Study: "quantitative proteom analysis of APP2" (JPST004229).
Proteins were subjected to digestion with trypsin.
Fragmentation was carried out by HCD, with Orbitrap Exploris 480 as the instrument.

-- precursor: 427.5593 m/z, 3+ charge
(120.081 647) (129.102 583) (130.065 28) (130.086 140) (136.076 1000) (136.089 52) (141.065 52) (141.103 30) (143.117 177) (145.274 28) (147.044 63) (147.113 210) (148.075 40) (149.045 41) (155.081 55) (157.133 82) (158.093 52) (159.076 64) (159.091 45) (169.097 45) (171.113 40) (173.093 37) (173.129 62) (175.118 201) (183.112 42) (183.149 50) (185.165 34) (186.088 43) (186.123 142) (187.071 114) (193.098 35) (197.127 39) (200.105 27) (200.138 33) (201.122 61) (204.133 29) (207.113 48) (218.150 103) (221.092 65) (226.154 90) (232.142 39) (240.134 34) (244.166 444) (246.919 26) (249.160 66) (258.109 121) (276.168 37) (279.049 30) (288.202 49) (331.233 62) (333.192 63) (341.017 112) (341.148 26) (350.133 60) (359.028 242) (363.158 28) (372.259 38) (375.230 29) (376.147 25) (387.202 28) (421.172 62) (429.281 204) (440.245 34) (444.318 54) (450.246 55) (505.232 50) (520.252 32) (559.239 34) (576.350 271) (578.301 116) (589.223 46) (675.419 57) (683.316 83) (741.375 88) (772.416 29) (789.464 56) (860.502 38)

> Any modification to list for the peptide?
No, none.

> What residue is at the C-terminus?
The residue is lysine (K).

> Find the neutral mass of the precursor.
The neutral mass is 1279.656 Da, from (m/z − 1.00728) × 3.

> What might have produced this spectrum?
YGEAANVFGKPK (prob. 99%)

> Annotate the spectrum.
m/z 147.113: y1
m/z 244.166: y2
m/z 372.259: y3
m/z 429.281: y4
m/z 576.350: y5
m/z 675.419: y6
m/z 789.464: y7
m/z 860.502: y8
m/z 221.092: b2
m/z 350.133: b3
m/z 421.172: b4
m/z 129.102: y1-H2O
m/z 130.086: y1-NH3
m/z 226.154: y2-H2O
m/z 589.223: b6-NH3
m/z 193.098: a2
m/z 158.093: internal AN-CO
m/z 159.076: internal GE-CO
m/z 186.088: internal AN
m/z 186.123: internal GK
m/z 187.071: internal GE
m/z 258.109: internal GEA
m/z 333.192: internal FGK
m/z 120.081: imm F
m/z 136.076: imm Y

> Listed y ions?
y1, y2, y3, y4, y5, y6, y7 and y8.

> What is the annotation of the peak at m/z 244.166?
m/z: 244.166 | Ion: y2 | Description: the last 2 residues (PK), charge 1+